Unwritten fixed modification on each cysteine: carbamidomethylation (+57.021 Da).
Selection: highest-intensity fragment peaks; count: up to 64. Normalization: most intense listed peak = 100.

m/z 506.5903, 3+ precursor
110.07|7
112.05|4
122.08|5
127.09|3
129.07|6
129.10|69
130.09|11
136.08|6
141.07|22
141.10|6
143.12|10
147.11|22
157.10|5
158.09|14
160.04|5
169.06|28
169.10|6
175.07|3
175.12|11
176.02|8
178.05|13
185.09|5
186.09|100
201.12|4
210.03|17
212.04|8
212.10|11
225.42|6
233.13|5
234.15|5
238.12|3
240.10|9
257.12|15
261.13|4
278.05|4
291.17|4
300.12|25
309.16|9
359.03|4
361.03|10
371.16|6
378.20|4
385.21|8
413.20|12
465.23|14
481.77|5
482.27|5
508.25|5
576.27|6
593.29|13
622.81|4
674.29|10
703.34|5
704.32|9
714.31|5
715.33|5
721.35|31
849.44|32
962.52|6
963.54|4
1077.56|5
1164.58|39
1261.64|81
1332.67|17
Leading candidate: ANAPSDIKQQSSGSK
Probability correct: 99%
Could also be: none
Calculated mass: 1516.7481 Da
Share of listed intensity explained: 73%
Bond coverage: 13 of 14
Species: Saccharomyces cerevisiae
Observed mass: 1516.749 Da
Peaks accounted for: y1-H2O (129.10), y1-NH3 (130.09), internal AP-CO (141.10), y1 (147.11), internal PS-CO (157.10), a2 (158.09), b2-NH3 (169.06), internal AP (169.10), internal SS (175.07), internal PS (185.09), b2 (186.09), y2 (234.15), b3-NH3 (240.10), b3 (257.12), y3 (291.17), internal PSD (300.12), internal APSD (371.16), y4 (378.20), internal PSDI (413.20), y5 (465.23), y9++ (481.77), y9++ M+1 (482.27), y6-NH3 (576.27), y6 (593.29), y12-NH3++ (622.81), y7-H2O (703.34), y7-NH3 (704.32), y7 (721.35), y8 (849.44), y9 (962.52), y10 (1077.56), y11 (1164.58), y12 (1261.64), y13 (1332.67)

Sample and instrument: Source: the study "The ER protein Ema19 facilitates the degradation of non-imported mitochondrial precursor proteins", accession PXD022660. Organisms in this study: Chlamydomonas reinhardtii and Saccharomyces cerevisiae. Experimental condition: material: cell lysate; medium: full medium with 2% glucose; extract: GFP-Trap co-immunoprecipitation, on-bead tryptic digest. Cleaved with trypsin. Recorded on Q Exactive HF. Note that fragments of known charge are reported as if singly charged.